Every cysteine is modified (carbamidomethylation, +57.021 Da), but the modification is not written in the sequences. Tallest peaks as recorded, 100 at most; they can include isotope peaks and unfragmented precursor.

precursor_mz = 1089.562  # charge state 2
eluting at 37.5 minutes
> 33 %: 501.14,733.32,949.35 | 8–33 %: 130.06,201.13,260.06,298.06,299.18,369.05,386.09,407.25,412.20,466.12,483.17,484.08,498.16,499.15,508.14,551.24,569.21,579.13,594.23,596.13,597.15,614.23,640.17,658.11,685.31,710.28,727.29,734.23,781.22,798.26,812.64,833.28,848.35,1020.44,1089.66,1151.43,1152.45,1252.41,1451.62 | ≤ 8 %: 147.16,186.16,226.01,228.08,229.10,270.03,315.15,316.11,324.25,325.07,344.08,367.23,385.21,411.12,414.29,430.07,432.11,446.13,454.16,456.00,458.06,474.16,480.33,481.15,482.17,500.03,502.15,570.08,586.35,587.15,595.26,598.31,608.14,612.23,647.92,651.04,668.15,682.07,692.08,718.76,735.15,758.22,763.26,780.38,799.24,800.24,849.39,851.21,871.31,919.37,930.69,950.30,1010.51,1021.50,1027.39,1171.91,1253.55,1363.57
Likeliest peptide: DSLNALLAQTMATDPQTFLK (confidence 99%)
Mods: none
Elemental formula: C95H156N24O32S
Theoretical neutral mass: 2177.1038 Da
Intensity explained: 53%
Backbone bonds with an ion: 16 of 19
Organism: Drosophila melanogaster
Precursor neutral mass: 2177.109 Da
Residues whose order the peaks leave open: D1-L3, P15-Q16
Explained peaks: 733.32: y6, 501.14: b5, 949.35: y8, 734.23: y6 M+1, 614.23: b6, 1020.44: y9, 710.28: b7-17, 483.17: b5-18, 1151.43: y10, 596.13: b6-18, 848.35: y7, 727.29: b7, 1252.41: y11, 508.14: y4, 412.20: b4-18, 781.22: b8-17, 407.25: y3, 1152.45: y10 M+1, 130.06: y1-17, 260.06: y2, 298.06: b3-18, 1451.62: y13, 798.26: b8, 849.39: y7 M+1, 1253.55: y11 M+1, 950.30: y8 M+1, 147.16: y1, 316.11: b3, 502.15: b5 M+1, 1021.50: y9 M+1, 780.38: b8-18, 430.07: b4, 1363.57: y12-17, 1010.51: b10-17, 1027.39: b10

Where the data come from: The study covers Drosophila melanogaster and Homo sapiens. Digestion enzyme: trypsin. Tandem mass spectra were obtained on Orbitrap Fusion. Fragments were measured at unit resolution, so match them within 0.5 m/z.